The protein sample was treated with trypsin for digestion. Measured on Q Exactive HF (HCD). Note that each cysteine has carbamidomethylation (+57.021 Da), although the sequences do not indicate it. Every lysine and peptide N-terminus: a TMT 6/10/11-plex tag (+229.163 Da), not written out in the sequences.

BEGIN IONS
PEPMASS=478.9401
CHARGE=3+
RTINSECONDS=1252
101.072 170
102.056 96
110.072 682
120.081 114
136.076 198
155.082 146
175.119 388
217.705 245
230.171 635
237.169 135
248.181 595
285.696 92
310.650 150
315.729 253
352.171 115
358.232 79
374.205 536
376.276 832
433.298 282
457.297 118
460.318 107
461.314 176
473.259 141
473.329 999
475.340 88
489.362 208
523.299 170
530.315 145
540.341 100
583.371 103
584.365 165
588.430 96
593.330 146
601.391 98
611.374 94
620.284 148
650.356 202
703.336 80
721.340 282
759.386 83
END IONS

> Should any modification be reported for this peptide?
Yes. Present: oxidation on M3.

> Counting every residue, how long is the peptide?
8 amino acid residues.

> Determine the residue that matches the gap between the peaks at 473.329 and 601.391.
Spacing 128.062 -> glutamine (Q), residue mass 128.059.

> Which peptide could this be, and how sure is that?
1. ENM[Oxidation]TLQPK (confidence 99%)

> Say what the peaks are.
| m/z | ion |
|---|---|
| 101.07 | imm Q |
| 102.06 | imm E |
| 230.17 | tag ion |
| 237.17 | y2²⁺ |
| 376.28 | y1 |
| 473.26 | b2 |
| 473.33 | y2 |
| 584.37 | y3-NH3 |
| 601.39 | y3 |
| 620.28 | b3 |
| 703.34 | b4-H2O |
| 721.34 | b4 |

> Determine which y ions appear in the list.
y1, y2 and y3.